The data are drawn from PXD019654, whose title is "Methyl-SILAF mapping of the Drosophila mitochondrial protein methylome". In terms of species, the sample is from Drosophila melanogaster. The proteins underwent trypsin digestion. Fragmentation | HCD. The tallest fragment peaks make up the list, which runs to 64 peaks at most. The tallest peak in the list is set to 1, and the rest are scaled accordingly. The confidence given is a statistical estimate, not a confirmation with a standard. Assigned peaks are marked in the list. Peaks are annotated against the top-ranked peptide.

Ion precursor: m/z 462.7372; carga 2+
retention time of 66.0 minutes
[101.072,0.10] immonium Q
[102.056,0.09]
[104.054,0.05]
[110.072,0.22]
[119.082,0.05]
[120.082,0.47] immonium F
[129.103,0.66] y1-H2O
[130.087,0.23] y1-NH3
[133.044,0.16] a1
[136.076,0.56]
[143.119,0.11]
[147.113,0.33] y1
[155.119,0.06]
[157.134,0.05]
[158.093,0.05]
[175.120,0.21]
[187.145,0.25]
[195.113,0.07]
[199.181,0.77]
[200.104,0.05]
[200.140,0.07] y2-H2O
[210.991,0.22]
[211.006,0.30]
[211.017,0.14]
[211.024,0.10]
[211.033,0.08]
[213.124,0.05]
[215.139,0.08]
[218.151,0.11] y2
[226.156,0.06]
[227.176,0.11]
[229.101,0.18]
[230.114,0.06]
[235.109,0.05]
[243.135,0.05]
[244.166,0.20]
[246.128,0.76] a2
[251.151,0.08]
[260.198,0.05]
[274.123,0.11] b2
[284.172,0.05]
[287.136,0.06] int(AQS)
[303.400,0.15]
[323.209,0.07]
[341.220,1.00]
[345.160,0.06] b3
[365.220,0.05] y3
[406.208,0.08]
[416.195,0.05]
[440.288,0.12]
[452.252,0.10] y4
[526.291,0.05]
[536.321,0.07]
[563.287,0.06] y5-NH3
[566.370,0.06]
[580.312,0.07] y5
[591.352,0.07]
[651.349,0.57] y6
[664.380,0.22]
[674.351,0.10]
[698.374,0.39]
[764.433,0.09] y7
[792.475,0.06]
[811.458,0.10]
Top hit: C[Carbamidomethyl]LAQSFAK
Posterior probability: 0.99
Not ruled out: n/a
Mods: carbamidomethylation on C1
Elemental formula: C40H65N11O12S
Calculated monoisotopic mass: 923.4535 Da
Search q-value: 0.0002
Neutral mass: 923.460 Da